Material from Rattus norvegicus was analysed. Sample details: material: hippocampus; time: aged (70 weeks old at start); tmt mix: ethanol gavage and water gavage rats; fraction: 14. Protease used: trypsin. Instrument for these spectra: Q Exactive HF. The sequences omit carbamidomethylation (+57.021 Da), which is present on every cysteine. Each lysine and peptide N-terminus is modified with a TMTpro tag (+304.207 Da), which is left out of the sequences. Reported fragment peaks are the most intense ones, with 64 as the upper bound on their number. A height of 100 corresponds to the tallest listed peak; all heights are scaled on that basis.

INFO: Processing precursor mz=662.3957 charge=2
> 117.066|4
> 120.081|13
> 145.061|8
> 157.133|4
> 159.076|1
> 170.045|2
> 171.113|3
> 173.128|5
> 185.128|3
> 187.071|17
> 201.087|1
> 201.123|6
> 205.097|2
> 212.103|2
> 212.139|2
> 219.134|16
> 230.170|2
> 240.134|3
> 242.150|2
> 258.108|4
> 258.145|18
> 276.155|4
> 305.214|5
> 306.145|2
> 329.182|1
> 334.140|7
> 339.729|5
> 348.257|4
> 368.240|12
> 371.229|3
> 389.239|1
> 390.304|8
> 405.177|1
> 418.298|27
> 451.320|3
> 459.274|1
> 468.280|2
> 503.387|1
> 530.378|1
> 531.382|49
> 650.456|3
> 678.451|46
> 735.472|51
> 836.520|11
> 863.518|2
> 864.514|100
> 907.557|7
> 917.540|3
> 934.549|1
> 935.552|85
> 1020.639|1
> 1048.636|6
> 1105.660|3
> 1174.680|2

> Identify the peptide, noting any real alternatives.
* ILFGEALGSL (99%)

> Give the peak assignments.
internal-GS-28: 117.07
immonium F: 120.08
internal-GS: 145.06
internal-AL-28: 157.13
internal-GE-28: 159.08
internal-LG: 171.11
internal-AL: 185.13
internal-GE: 187.07
internal-EA: 201.09
y2-18: 201.12
internal-FG: 205.10
y2: 219.13
internal-ALG: 242.15
internal-GEA: 258.11
y3-18: 258.15
y3: 276.16
cleaved tag: 305.21
internal-ALGS: 329.18
internal-FGE: 334.14
y4-18: 371.23
y4: 389.24
a1: 390.30
internal-FGEA: 405.18
b1: 418.30
a2: 503.39
b2: 531.38
a3: 650.46
b3: 678.45
b4: 735.47
a5: 836.52
b5: 864.51
a6: 907.56
b6-18: 917.54
b6: 935.55
a7: 1020.64
b7: 1048.64
b8: 1105.66
b9-18: 1174.68

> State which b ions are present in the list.
b1, b2, b3, b4, b5, b6, b7 and b8.

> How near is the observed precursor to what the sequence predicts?
The theoretical value, m/z 662.3958, yields a relative error of -0.1 ppm.